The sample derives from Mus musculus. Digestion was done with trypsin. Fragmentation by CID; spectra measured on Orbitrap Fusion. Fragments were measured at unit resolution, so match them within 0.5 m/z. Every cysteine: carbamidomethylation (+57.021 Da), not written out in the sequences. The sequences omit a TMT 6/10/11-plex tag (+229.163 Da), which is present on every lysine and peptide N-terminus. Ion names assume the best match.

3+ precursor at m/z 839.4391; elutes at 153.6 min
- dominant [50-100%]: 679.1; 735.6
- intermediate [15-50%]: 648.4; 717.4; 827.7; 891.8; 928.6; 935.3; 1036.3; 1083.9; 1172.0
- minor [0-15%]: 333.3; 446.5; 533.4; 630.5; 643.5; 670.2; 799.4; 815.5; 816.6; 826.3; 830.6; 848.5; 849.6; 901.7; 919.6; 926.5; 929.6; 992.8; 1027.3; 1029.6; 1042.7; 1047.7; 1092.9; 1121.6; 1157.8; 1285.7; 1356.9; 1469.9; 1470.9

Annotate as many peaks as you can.
y3+	333.3
y4+	446.5
y5+	533.4
y6+	648.4
y8+	848.5
y9+	919.6
y10+	1047.7
b5+	815.5
b6+	928.6
b7+	1042.7
b8+	1157.8
b9+	1285.7
b9++	643.5
b10+	1356.9
b10++	679.1
b11+	1469.9
b12++	799.4
b14++	891.8
b15++	935.3
b16++	992.8
b17++	1036.3
b18++	1092.9
b20++	1172.0
y6-H2O+	630.5
y7-H2O+	717.4
y8-H2O+	830.6
b10-H2O++	670.2
b13-H2O++	826.3
b17-H2O++	1027.3
b18-H2O++	1083.9
b11++ or y7+	735.6
b5+ isotope	816.6
y8+ isotope	849.6
b6+ isotope	929.6
b11+ isotope	1470.9

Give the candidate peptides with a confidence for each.
VEEEVINDQALQALSDSLGTR (0.99)

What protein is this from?
Calpastatin (Cast, P51125), residues 361 to 381.

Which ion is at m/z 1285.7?
That's b9+ at m/z 1285.7, in other words the first 9 residues (VEEEVINDQ), charge 1+.